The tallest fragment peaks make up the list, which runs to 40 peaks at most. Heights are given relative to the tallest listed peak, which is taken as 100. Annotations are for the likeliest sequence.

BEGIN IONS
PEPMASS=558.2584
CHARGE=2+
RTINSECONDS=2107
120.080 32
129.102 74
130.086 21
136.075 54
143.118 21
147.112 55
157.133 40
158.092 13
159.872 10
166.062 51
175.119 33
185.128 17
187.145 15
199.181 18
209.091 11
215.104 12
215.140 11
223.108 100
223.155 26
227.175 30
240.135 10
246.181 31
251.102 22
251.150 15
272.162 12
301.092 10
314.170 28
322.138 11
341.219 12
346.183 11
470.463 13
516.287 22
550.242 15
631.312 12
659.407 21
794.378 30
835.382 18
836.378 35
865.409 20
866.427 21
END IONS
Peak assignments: 136.075 [immonium Y], 158.092 [y1-NH3], 175.119 [y1], 223.108 [a2], 251.102 [b2], 322.138 [b3], 346.183 [y3], 516.287 [y5], 631.312 [y6], 794.378 [y7], 865.409 [y8]
Assignment: SYAYDAVGNR
ID confidence: secure
Modified residues: none
Elemental formula: C48H70N14O17
Monoisotopic mass: 1114.5043 Da
Precursor error: -1.9 ppm
Explained intensity: 32%
Bonds covered: 6 of 9
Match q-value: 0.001
Observed mass: 1114.502 Da

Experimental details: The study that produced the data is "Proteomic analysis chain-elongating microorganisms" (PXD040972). Conditions of this sample: organism: Clostridium kluyveri-dominated enrichment culture; material: cell pellet; medium: mineral medium. Digested with trypsin. The instrument was Q Exactive, and the fragmentation method was HCD.